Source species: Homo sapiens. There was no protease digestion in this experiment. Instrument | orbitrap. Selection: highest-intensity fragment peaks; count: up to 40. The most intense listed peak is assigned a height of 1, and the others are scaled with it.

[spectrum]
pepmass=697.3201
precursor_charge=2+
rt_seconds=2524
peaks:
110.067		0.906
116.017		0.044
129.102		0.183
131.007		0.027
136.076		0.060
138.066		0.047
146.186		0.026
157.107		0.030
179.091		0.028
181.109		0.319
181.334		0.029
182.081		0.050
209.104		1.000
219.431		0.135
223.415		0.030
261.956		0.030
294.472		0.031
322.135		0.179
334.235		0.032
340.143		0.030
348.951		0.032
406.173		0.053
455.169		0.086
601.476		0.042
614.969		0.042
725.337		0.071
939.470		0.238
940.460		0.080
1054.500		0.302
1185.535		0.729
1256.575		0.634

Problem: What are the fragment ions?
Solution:
- 136.076: Imm-Y
- 181.109: a2+
- 182.081: y1+
- 209.104: b2+
- 322.135: b3-H2O+
- 340.143: b3+
- 406.173: y3+
- 455.169: b4+
- 725.337: y5+
- 939.470: y7+
- 1054.500: y8+
- 1185.535: y9+
- 1256.575: y10+

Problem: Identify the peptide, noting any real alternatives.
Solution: HAMDTLYRHSY
Est. probability: 99%